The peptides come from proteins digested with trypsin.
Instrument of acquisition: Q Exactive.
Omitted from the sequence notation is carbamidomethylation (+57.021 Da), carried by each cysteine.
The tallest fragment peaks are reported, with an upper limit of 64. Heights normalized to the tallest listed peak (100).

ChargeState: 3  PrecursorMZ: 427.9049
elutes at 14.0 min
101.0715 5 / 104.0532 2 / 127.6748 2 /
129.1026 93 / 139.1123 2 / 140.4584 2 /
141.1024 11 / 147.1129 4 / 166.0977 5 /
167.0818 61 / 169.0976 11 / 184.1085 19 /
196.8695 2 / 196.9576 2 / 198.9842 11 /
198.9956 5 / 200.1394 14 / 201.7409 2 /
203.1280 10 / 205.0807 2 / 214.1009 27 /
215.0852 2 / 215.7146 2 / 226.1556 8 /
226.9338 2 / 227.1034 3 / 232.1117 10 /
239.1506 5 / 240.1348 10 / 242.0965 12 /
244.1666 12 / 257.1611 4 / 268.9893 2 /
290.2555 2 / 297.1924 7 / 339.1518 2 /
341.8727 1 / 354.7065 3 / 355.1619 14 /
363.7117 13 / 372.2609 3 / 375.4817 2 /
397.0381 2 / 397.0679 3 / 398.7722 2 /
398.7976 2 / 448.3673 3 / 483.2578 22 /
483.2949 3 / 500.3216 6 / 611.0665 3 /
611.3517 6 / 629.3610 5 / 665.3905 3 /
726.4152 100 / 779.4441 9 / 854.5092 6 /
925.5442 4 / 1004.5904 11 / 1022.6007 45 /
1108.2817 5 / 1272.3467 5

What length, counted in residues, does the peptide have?
A total of 11 residues.

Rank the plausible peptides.
QMPAKPEQKPK
Estimated probability: 99%

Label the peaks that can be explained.
101.0715: a(1)
104.0532: immonium M
129.1026: y(1)-H2O
147.1129: y(1)
226.1556: y(2)-H2O
232.1117: a(2)
242.0965: b(2)-H2O
244.1666: y(2)
297.1924: internal PAK
339.1518: b(3)-H2O
354.7065: y(6)-H2O^2+
355.1619: internal PEQ
363.7117: y(6)^2+
372.2609: y(3)
483.2578: internal KPEQ
483.2949: y(4)-NH3
500.3216: y(4)
611.3517: y(5)-H2O
629.3610: y(5)
726.4152: y(6)
854.5092: y(7)
925.5442: y(8)
1004.5904: y(9)-H2O
1022.6007: y(9)